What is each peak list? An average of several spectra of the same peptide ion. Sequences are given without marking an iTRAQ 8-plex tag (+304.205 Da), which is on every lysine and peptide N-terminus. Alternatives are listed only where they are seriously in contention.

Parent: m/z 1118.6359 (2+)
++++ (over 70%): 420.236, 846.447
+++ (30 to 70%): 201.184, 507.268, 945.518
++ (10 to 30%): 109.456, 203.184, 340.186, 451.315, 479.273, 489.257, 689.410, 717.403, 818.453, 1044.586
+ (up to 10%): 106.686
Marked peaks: 451.315 y1 +K; 420.236 b1 +D; 507.268 b2 +S; 717.403 b4 +PL; 846.447 b5 +E; 945.518 b6 +V; 1044.586 b7 +V; 489.257 b2-H2O; 479.273 a2; 689.410 a4; 818.453 a5; 340.186 internal PLE
Candidates:
- DSPLEVVVLNDSGGVK: 0.90
Molecular formula: C84[13C]14H166N24[15N]2O32
Explained intensity: 87%
Bond coverage: 7 of 15
Source protein: Glyceraldehyde-3-phosphate dehydrogenase GAPB, chloroplastic (GAPB, P25857)
Location: 105-120
Species: Arabidopsis thaliana

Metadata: Sample origin: Arabidopsis thaliana. Precursors were fragmented using HCD.